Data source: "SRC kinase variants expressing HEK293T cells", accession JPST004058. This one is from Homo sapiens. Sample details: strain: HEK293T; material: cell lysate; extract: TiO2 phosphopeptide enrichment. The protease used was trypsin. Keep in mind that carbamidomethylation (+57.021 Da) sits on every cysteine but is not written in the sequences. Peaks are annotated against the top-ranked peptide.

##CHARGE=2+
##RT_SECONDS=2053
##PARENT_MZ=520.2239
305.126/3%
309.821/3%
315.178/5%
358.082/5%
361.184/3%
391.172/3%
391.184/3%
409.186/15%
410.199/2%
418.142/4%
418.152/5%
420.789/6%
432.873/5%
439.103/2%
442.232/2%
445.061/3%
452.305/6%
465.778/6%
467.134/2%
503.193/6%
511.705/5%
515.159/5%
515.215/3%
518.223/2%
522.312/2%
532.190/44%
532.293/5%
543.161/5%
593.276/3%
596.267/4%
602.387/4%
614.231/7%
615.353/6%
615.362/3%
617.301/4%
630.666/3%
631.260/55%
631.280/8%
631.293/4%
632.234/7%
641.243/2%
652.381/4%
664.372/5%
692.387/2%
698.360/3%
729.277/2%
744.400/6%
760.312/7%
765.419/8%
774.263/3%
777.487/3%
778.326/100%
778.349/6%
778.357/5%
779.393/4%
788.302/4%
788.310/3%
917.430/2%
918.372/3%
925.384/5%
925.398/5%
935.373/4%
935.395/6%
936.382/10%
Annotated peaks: 358.082 NY[+79.9663] internal, 361.184 FVN internal, 391.172 b3-H2O, 409.186 b3, 418.152 y2, 511.705 parent-NH3 2+, 515.159 y3-NH3, 532.190 y3, 614.231 y4-NH3, 631.260 y4, 778.326 y5, 925.398 y6
Putative peptide: NFFVNY[+79.9663]R, 99%
PTMs: phosphorylation on Y6; Chemical formula: C46H63N12O14P; Theoretical neutral mass: 1038.4324 Da; Intensity explained: 53%; Cleavages seen: 5 of 6